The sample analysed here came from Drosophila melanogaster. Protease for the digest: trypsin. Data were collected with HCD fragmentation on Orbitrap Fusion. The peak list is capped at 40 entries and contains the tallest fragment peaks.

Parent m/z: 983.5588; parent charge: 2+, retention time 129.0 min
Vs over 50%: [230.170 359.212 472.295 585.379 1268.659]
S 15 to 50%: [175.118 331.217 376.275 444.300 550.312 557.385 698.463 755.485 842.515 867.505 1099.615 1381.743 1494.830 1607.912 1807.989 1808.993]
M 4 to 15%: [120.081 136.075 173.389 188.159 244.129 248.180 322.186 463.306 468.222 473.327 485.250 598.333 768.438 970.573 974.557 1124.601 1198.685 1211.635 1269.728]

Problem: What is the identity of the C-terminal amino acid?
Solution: Arginine (R)

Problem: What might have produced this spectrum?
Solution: [+229.1629]-ELLLGSQEVAVIYFR (confidence 0.99)

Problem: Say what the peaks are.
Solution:
* 120.081 = immonium F
* 136.075 = immonium Y
* 175.118 = y1
* 230.170 = whole tag
* 322.186 = y2
* 331.217 = a1
* 359.212 = b1
* 444.300 = a2
* 468.222 = y3-NH3
* 472.295 = b2
* 485.250 = y3
* 557.385 = a3
* 585.379 = b3
* 598.333 = y4
* 698.463 = b4
* 755.485 = b5
* 768.438 = y6
* 842.515 = b6
* 867.505 = y7
* 970.573 = b7
* 974.557 = parent-H2O²⁺
* 1099.615 = b8
* 1124.601 = y9
* 1198.685 = b9
* 1211.635 = y10
* 1268.659 = y11
* 1269.728 = b10
* 1381.743 = y12
* 1494.830 = y13
* 1607.912 = y14

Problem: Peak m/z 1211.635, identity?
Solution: The signal at m/z 1211.635 is annotated y10: the last 10 residues (SQEVAVIYFR), charge 1+.

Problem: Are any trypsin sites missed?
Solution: None present.

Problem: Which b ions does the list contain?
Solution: b1, b2, b3, b4, b5, b6, b7, b8, b9 and b10.

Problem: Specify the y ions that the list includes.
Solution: y1, y2, y3, y4, y6, y7, y9, y10, y11, y12, y13 and y14.